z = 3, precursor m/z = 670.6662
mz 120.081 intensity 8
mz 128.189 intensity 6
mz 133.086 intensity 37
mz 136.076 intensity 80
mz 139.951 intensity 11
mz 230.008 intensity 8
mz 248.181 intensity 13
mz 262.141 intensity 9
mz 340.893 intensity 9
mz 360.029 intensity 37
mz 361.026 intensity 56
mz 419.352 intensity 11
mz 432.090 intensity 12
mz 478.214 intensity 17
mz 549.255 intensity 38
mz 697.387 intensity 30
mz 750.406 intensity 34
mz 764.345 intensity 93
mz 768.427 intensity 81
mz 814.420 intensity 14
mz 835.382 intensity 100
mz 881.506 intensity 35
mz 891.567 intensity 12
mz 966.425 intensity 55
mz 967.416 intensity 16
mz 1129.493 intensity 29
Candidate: SPISVAAAAIYMASQASEDK - 0.90
Monoisotopic mass: 2008.9776 Da | Error: -0.4 ppm | Share of listed intensity explained: 67% | Bonds covered: 9 of 19 | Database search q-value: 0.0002 | Precursor neutral mass: 2008.977 Da
Ions assigned:
* 136.076 = immonium Y
* 262.141 = y2
* 478.214 = y4
* 549.255 = y5
* 697.387 = b8
* 764.345 = y7
* 768.427 = b9
* 835.382 = y8
* 881.506 = b10
* 966.425 = y9
* 1129.493 = y10

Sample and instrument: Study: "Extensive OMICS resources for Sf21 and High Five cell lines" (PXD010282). Organisms in this study: Spodoptera frugiperda and Trichoplusia ni. Conditions of this sample: strain: High Five; material: cells; extract: tryptic peptides, high pH reversed-phase prefractionated; method: MaxQuant Andromeda peak list, HCD FTMS. Proteolysis: trypsin. Where isotope peaks gave a fragment's charge, it was converted to its singly charged m/z.